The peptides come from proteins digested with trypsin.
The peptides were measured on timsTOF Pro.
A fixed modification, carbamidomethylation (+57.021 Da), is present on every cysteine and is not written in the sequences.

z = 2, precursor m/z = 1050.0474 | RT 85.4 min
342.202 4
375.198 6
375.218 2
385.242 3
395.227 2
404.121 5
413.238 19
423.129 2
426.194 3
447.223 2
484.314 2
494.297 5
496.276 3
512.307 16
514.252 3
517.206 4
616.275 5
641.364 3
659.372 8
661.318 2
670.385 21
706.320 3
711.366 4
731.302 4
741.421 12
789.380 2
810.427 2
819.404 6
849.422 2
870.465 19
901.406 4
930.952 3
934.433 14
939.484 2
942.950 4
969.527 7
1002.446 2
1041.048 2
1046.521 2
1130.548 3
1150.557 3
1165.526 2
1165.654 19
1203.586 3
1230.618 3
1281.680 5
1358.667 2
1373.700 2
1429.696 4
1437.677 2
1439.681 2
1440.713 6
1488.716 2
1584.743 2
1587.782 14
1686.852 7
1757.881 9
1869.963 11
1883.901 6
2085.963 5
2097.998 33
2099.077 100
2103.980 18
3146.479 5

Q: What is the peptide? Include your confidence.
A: {"EVLAVFCDPVVEAPVVAER": 0.99}

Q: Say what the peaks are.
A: 342.20 = b3, 375.20 = y3, 385.24 = a4, 395.23 = b4-18, 413.24 = b4, 423.13 = int(FCD), 484.31 = a5, 494.30 = b5-18, 496.28 = int(PVVEA), 512.31 = b5, 641.36 = b6-18, 659.37 = b6, 670.39 = y6, 741.42 = y7, 819.40 = b7, 870.47 = y8, 934.43 = b8, 969.53 = y9, 1041.05 = precursor-18^2+, 1130.55 = b10, 1165.65 = y11, 1358.67 = b12, 1429.70 = b13, 1440.71 = y13, 1587.78 = y14, 1686.85 = y15, 1757.88 = y16, 2099.08 = precursor
Probable second peptide in the scan: DVADLFQSAVCSSETLVEK, charge 2, m/z 1049.50; its peaks: 514.25 = b5, 661.32 = b6, 789.38 = b7, 1437.68 = y13, 1584.74 = y14, 1883.90 = y17